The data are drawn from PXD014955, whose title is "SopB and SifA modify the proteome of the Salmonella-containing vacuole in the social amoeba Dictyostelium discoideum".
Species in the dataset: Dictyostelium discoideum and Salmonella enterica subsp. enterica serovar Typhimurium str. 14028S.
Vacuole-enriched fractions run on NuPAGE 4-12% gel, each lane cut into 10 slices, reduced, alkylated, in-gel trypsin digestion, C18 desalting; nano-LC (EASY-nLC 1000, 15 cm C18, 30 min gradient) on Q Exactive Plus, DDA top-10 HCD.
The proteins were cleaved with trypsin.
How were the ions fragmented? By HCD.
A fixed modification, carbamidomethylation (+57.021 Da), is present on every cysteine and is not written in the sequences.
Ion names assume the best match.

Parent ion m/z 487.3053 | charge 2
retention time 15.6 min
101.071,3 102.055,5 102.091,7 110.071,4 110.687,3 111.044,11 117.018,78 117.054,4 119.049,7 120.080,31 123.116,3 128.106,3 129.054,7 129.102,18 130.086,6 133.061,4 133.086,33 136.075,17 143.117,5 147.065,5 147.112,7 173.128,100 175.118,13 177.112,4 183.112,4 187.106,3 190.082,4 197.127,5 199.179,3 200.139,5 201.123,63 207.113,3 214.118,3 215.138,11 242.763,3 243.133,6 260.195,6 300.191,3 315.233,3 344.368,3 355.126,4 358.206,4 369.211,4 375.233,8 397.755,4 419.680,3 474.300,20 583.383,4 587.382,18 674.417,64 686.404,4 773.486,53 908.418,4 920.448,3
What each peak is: 175.118 is y1 +R; 375.233 is y3 +SL; 474.300 is y4 +V; 587.382 is y5 +I; 674.417 is y6 +S; 773.486 is y7 +V; 201.123 is b2 +SL; 300.191 is b3 +V; 686.404 is b7; 358.206 is y3-NH3; 183.112 is b2-H2O; 369.211 is b4-H2O; 173.128 is a2; 187.106 is internal VS
Call: SLVSIVSLR (prob. 0.35) / SLVSLVSLR (prob. 0.30) / SIVSIVSLR (prob. 0.30)
The sequence fits with Ile and with Leu.
Observed mass: 972.596 Da